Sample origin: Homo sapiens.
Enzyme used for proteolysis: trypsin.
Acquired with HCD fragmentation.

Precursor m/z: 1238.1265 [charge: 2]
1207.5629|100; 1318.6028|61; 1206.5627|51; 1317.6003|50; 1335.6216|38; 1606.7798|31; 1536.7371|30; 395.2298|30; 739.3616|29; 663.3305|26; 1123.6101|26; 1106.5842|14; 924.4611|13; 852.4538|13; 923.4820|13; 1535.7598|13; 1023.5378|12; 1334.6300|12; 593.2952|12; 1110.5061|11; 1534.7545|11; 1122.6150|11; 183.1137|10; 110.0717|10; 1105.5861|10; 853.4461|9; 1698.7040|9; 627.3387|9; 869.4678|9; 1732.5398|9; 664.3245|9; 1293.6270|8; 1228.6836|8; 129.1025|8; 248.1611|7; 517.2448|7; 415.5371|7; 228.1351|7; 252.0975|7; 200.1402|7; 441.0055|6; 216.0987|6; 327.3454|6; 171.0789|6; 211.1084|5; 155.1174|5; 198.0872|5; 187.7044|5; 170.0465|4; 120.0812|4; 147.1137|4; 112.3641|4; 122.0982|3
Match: LNATNIELATVQPGQ(deam)NFHMFTK
Confidence in the match: 50%
Other contenders: LNATNIELATVQPGQN(deam)FHMFTK (50%)
The peaks do not settle the modification site.
From protein: Proteasome subunit alpha type-5 (PSMA5, P28066)
Peak annotations for the first candidate:
1207.5629|100 [y10+]; 1318.6028|61 [y11-NH3+]; 1206.5627|51 [?]; 1317.6003|50 [y11-H2O+]; 1335.6216|38 [y11+]; 1606.7798|31 [y14+]; 1536.7371|30 [?]; 395.2298|30 [y3+]; 739.3616|29 [b7-NH3+]; 663.3305|26 [y5+]; 1123.6101|26 [b11-NH3+]; 1106.5842|14 [?]; 924.4611|13 [?]; 852.4538|13 [b8-NH3+]; 923.4820|13 [b9-NH3+]; 1535.7598|13 [?]; 1023.5378|12 [?]; 1334.6300|12 [?]; 593.2952|12 [?]; 1110.5061|11 [y9+]; 1534.7545|11 [?]; 1122.6150|11 [b11-H2O+]; 183.1137|10 [?]; 110.0717|10 [H immonium]; 1105.5861|10 [?]; 853.4461|9 [?]; 1698.7040|9 [?]; 627.3387|9 [?]; 869.4678|9 [b8+]; 1732.5398|9 [?]; 664.3245|9 [?]; 1293.6270|8 [?]; 1228.6836|8 [?]; 129.1025|8 [y1-H2O+]; 248.1611|7 [y2+]; 517.2448|7 [?]; 415.5371|7 [?]; 228.1351|7 [b2+]; 252.0975|7 [?]; 200.1402|7 [a2+]; 441.0055|6 [?]; 216.0987|6 [internal TN]; 327.3454|6 [?]; 171.0789|6 [?]; 211.1084|5 [b2-NH3+]; 155.1174|5 [?]; 198.0872|5 [internal TN-H2O]; 187.7044|5 [?]; 170.0465|4 [?]; 120.0812|4 [F immonium]; 147.1137|4 [y1+]; 112.3641|4 [?]; 122.0982|3 [?]